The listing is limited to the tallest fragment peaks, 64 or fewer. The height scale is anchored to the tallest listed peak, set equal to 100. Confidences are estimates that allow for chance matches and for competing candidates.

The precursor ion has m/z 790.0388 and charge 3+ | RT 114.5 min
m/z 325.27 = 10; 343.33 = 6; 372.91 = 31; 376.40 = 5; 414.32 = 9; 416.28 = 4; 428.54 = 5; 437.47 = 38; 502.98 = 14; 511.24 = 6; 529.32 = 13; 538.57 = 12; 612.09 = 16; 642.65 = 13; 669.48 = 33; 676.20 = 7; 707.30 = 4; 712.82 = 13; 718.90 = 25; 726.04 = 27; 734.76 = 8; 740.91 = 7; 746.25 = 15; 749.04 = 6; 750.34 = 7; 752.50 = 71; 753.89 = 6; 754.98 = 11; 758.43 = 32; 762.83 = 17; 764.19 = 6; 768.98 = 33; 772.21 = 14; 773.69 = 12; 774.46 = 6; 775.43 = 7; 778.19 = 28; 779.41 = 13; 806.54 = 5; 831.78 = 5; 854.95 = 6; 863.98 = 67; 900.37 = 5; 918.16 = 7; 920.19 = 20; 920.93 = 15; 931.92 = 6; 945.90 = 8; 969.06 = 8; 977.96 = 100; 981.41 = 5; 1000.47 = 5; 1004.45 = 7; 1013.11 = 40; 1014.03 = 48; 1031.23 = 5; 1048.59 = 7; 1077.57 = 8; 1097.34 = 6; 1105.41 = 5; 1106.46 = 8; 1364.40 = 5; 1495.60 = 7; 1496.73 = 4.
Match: [+42.0106]-ATQADLM[+15.9949]ELDM[+15.9949]AMEPDRK[+229.1629] (confident)
PTMs: acetylation on the N-terminus, oxidation on M7, oxidation on M11 and a TMT 6/10/11-plex tag on K18 | Molecular formula: C94[13C]4H163N24[15N]O36S3 | Precursor error: -0.6 ppm | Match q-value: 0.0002 | Protein: Catenin beta-1 (CTNNB1, P35222) | Location: 2-19 | Species: Homo sapiens | Order not fixed by the main ion series: M7-E8, P15-R17
Interpreted peaks:
376.40	y1
372.91	y4++
437.47	y5++
502.98	y6++
538.57	y7++
612.09	y8++
669.48	y9++
726.04	y10++
863.98	y12++
920.93	y13++
977.96	y14++
676.20	y15+++
1077.57	y16++
718.90	y16+++
752.50	y17+++
343.33	b3
414.32	b4
529.32	b5
1364.40	b12
1495.60	b13
854.95	y12-H2O++
969.06	y14-H2O++
325.27	b3-H2O
511.24	b5-H2O
772.21	b7-NH3
900.37	b8-H2O
1496.73	b13 isotope

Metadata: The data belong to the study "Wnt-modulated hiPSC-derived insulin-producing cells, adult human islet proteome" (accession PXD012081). This sample is of Homo sapiens origin. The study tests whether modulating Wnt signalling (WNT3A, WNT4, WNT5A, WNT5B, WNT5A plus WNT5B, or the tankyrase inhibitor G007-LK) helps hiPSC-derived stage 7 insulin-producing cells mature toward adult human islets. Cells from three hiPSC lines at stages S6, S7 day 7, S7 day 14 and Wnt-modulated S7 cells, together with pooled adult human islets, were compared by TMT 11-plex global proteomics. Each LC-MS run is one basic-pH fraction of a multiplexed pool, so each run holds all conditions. Sample conditions: run type: fraction series; material: hiPSC-derived pancreatic endocrine cells and adult pancreatic islets (mixed in TMT pool); extract: basic pH reversed-phase peptide fraction. Cleaved with trypsin. Acquisition: CID on Orbitrap Fusion. Expect fragment mass errors of up to 0.5 m/z.